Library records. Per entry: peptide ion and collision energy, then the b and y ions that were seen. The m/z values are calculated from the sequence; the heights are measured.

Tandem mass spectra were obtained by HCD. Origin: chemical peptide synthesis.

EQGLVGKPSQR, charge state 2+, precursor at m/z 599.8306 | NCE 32
BEGIN PEAKS
175.119:70 [y1]
258.108:120 [b2]
315.130:180 [b3]
336.693:20 [y6²⁺]
386.227:70 [y7²⁺]
390.210:20 [y3]
428.214:110 [b4]
442.769:30 [y8²⁺]
471.280:220 [y9²⁺]
487.262:680 [y4]
527.282:70 [b5]
535.309:100 [y10²⁺]
584.304:10 [b6]
615.357:100 [y5]
672.379:1000 [y6]
771.447:590 [y7]
884.531:60 [y8]
941.553:400 [y9]
END PEAKS

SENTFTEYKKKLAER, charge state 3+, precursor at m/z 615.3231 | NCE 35
BEGIN PEAKS
175.119:1000 [y1]
188.103:207 [y3²⁺]
217.082:931 [b2]
304.162:69 [y2]
331.125:103 [b3]
372.740:69 [y6²⁺]
375.199:345 [y3]
432.173:69 [b4]
436.787:138 [y7²⁺]
488.283:586 [y4]
518.319:414 [y8²⁺]
582.840:138 [y9²⁺]
616.378:1000 [y5]
633.364:724 [y10²⁺]
706.898:689 [y11²⁺]
744.473:655 [y6]
757.422:517 [y12²⁺]
814.444:586 [y13²⁺]
872.568:379 [y7]
1164.674:172 [y9]
1265.721:241 [y10]
1412.790:69 [y11]
END PEAKS

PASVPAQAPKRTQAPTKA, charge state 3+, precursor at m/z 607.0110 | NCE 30
BEGIN PEAKS
169.097:170 [b2]
218.150:30 [y2]
256.129:180 [b3]
355.198:80 [b4]
416.250:50 [y4]
487.287:10 [y5]
549.325:20 [y10²⁺]
584.844:10 [y11²⁺]
648.873:20 [y12²⁺]
684.391:30 [y13²⁺]
702.391:10 [b14²⁺]
732.918:1000 [y14²⁺]
782.452:90 [y15²⁺]
801.442:20 [b16²⁺]
825.968:360 [y16²⁺]
861.487:230 [y17²⁺]
1097.643:40 [y10]
1168.680:20 [y11]
END PEAKS

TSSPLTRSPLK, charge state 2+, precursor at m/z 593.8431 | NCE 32
BEGIN PEAKS
147.113:330 [y1]
189.087:140 [b2]
260.197:20 [y2]
276.119:20 [b3]
357.250:70 [y3]
407.761:20 [y7²⁺]
415.722:20 [b8²⁺]
444.282:50 [y4]
456.287:1000 [y8²⁺]
464.248:40 [b9²⁺]
486.256:40 [b5]
499.803:710 [y9²⁺]
543.319:160 [y10²⁺]
701.430:230 [y6]
743.405:40 [b7]
814.515:150 [y7]
830.437:60 [b8]
911.567:670 [y8]
927.489:10 [b9]
998.599:210 [y9]
1040.573:220 [b10]
1085.631:40 [y10]
END PEAKS

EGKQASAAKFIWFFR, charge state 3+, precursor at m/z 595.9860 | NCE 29
BEGIN PEAKS
175.119:110 [y1]
301.151:20 [b6²⁺]
315.166:30 [b3]
322.187:70 [y2]
328.171:20 [y4²⁺]
384.713:30 [y5²⁺]
436.235:40 [b9²⁺]
443.225:60 [b4]
458.247:50 [y6²⁺]
469.256:270 [y3]
509.769:160 [b10²⁺]
514.262:60 [b5]
522.295:180 [y7²⁺]
557.813:120 [y8²⁺]
566.311:80 [b11²⁺]
593.332:70 [y9²⁺]
601.294:30 [b6]
636.848:190 [y10²⁺]
655.335:1000 [y4]
659.351:20 [b12²⁺]
672.367:350 [y11²⁺]
732.885:10 [b13²⁺]
736.396:330 [y12²⁺]
743.368:140 [b8]
768.419:560 [y5]
800.443:50 [y13²⁺]
828.954:40 [y14²⁺]
871.463:60 [b9]
915.488:650 [y6]
1018.532:20 [b10]
1043.583:70 [y7]
1114.620:30 [y8]
END PEAKS

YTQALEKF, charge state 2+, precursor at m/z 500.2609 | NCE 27
BEGIN PEAKS
166.086:310 [y1]
265.118:620 [b2]
268.658:20 [y4²⁺]
294.181:410 [y2]
368.205:120 [y6²⁺]
393.177:120 [b3]
417.721:30 [b7²⁺]
418.729:140 [y7²⁺]
423.224:260 [y3]
464.214:180 [b4]
536.308:290 [y4]
577.298:90 [b5]
607.345:700 [y5]
706.341:90 [b6]
735.404:1000 [y6]
834.436:40 [b7]
836.451:750 [y7]
END PEAKS

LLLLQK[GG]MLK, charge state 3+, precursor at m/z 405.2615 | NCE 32
BEGIN PEAKS
147.113:400 [y1]
227.175:1000 [b2]
260.197:250 [y2]
340.259:180 [b3]
391.237:310 [y3]
437.763:110 [y6²⁺]
453.344:40 [b4]
494.305:40 [y7²⁺]
633.375:510 [y4]
761.434:540 [y5]
874.518:600 [y6]
987.602:80 [y7]
END PEAKS